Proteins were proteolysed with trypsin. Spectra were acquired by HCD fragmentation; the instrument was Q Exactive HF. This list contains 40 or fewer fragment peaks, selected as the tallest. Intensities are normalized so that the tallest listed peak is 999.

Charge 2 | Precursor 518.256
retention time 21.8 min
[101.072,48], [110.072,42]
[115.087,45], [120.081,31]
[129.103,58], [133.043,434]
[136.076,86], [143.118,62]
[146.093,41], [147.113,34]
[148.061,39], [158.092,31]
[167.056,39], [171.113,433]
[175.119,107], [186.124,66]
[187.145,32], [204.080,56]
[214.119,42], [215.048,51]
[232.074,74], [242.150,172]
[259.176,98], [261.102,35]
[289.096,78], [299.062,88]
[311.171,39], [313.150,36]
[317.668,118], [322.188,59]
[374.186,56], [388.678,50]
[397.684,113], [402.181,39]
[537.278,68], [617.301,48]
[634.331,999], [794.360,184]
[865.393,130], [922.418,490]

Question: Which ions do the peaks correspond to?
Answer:
175.119	y1
322.188	y2
537.278	y4
634.331	y5
317.668	y5²⁺
794.360	y6
397.684	y6²⁺
865.393	y7
922.418	y8
171.113	b2
242.150	b3
402.181	b4
158.092	y1-NH3
617.301	y5-NH3
388.678	y6-H2O²⁺
143.118	a2
374.186	a4
204.080	internal-AC(+57.02)-CO
232.074	internal-AC(+57.02)
289.096	internal-GAC(+57.02)
313.150	internal-PSQ
101.072	imm Q
120.081	imm F
133.043	imm C(cam)

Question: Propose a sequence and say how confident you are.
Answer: IGAC(+57.02)PSQFR - secure

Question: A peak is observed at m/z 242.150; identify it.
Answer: The peak at m/z 242.150 is b3: the first 3 residues (IGA), charge 1+.

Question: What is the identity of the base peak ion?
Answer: You are looking at y5 at m/z 634.331, which corresponds to the last 5 residues (PSQFR), charge 1+.